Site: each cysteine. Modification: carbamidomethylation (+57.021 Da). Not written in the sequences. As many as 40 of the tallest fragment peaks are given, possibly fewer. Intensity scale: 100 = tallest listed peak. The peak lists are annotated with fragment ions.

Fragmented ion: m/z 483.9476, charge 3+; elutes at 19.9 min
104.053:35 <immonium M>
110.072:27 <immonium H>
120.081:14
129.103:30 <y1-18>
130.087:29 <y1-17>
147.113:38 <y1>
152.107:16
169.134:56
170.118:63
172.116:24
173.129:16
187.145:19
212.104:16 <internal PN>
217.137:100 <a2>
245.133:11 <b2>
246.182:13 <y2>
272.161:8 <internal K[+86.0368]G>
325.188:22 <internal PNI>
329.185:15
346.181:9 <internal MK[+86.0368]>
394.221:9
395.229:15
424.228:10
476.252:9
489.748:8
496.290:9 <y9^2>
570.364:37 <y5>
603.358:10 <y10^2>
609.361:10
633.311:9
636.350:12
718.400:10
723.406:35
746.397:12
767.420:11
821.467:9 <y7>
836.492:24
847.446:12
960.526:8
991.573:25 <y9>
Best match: IMK[+86.0368]GLNHPNIVK (strong)
Mods: hydroxyisobutyrylation on K3
Formula: C65H112N18O17S
Calculated mass: 1448.8174 Da
Precursor error: +2.5 ppm
Intensity explained: 51%
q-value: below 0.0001
Protein: MAP/microtubule affinity-regulating kinase 4 (Mark4, Q8CIP4)
Residues: 109-120
Neutral mass: 1448.821 Da
Stretches of unproven order: I1-M2, G4-L5, N6-H7, P8-I10

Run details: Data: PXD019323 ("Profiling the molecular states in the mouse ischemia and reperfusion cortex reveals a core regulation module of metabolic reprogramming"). Sampled organism(s): Mus musculus. Peptides were produced with trypsin as the protease. The instrument was Q Exactive Plus, and the fragmentation method was HCD.